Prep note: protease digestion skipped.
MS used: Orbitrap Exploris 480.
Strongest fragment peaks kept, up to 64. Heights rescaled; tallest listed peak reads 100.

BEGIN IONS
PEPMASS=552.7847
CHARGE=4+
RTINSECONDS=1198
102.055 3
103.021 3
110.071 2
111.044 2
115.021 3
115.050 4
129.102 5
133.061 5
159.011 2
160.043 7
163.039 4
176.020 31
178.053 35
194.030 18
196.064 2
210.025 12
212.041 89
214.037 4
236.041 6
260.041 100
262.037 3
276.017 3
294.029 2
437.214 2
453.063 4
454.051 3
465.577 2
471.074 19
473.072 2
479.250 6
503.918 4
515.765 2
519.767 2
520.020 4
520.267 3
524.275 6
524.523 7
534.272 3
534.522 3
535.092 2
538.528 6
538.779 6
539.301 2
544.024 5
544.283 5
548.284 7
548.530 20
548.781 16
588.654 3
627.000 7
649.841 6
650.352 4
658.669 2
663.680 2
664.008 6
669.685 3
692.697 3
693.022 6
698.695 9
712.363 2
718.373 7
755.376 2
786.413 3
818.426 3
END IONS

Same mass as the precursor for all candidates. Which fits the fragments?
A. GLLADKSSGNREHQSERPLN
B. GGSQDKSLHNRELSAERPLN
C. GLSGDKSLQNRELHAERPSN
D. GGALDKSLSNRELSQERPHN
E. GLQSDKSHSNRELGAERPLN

B, which is GGSQDKSLHNRELSAERPLN.

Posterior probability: 99%
Ion assignments: y1 (133.061), y7 (786.413), y11++ (649.841), y12++ (718.373), y12+++ (479.250), y14++ (818.426), y15+++ (588.654), y16+++ (627.000), y17+++ (669.685), y18+++ (698.695), y18++++ (524.275), y19++++ (538.528), b2 (115.050), b12+++ (437.214), b14++ (755.376), b14+++ (503.918), b19+++ (692.697), p-H2O++++ (548.284), p-NH3++++ (548.530), E immonium (102.055), H immonium (110.071), y18++++ M+1 (524.523), y19++++ M+1 (538.779), p-NH3++++ M+1 (548.781)